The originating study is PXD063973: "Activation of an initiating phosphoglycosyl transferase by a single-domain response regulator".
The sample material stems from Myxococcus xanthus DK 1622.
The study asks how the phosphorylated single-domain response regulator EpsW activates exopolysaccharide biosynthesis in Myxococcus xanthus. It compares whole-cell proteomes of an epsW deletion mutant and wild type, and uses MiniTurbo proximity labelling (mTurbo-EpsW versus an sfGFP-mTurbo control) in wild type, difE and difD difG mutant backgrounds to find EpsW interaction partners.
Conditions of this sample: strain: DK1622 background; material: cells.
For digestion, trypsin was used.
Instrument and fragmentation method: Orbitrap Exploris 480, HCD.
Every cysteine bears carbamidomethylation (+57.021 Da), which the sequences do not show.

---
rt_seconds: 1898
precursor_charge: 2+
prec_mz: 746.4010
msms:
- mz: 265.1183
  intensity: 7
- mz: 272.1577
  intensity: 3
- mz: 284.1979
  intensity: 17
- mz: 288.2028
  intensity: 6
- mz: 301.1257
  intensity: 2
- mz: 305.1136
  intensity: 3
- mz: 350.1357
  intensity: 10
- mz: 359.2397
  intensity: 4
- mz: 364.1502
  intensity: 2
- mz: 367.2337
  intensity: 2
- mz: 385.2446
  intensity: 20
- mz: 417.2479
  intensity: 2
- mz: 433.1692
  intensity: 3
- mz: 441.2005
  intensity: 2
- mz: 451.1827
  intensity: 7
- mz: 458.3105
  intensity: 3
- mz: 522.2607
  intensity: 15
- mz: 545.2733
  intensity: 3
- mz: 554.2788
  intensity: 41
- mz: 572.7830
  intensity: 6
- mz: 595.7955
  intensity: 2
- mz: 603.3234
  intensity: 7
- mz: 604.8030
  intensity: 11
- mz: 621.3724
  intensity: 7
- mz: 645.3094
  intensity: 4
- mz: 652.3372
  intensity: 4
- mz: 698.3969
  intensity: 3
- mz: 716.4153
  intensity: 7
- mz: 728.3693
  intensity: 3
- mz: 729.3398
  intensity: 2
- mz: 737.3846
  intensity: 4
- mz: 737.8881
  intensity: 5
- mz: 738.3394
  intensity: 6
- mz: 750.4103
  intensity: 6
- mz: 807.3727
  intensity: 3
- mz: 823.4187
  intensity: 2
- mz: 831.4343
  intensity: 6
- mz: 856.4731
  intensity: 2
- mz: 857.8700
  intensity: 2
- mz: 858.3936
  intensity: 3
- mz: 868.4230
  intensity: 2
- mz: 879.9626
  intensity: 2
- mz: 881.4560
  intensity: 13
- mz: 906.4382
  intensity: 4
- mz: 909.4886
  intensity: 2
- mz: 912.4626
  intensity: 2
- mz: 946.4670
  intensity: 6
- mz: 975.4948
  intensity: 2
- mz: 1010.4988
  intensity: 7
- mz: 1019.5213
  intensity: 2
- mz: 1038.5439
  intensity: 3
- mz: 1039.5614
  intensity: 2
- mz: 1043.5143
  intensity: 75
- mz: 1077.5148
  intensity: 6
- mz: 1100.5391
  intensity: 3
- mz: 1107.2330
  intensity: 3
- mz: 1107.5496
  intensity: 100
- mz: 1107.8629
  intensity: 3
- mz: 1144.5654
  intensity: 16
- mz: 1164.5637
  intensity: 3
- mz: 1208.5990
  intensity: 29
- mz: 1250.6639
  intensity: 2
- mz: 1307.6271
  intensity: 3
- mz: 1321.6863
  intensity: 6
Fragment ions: {"284.1979": "b3", "288.2028": "y2", "359.2397": "y3", "367.2337": "b4-H2O", "385.2446": "b4", "458.3105": "y4", "545.2733": "y9-H2O^2", "554.2788": "y9^2", "595.7955": "y10-H2O^2", "604.8030": "y10^2", "621.3724": "y5", "652.3372": "y11-H2O^2", "737.8881": "precursor-NH3^2", "750.4103": "y6", "881.4560": "y7", "1010.4988": "y8", "1107.5496": "y9", "1208.5990": "y10", "1321.6863": "y11"}
Best candidate: GIITPEMEYVALR
ID confidence: 0.99
Modified residues: none | Formula: C67H110N16O20S | Calculated mass: 1490.7803 Da | Precursor mass error: +4.8 ppm | Matched intensity: 53% | Cleavages seen: 10 of 12 | Protein: Phosphomethylpyrimidine synthase (thiC, Q1D4L3) | Position in protein: 152-164 | Organism: Myxococcus xanthus | Precursor neutral mass: 1490.787 Da | Order taken from the database: G1-I2, L12-R13
Likely also present: DAYTPDDIWELR, 2+, precursor 747.35. Ions: b3 350.1357, y3 417.2479, b4 451.1827, y4 603.3234, y6 831.4343, y7 946.4670, y8 1043.5143, y9 1144.5654, y10 1307.6271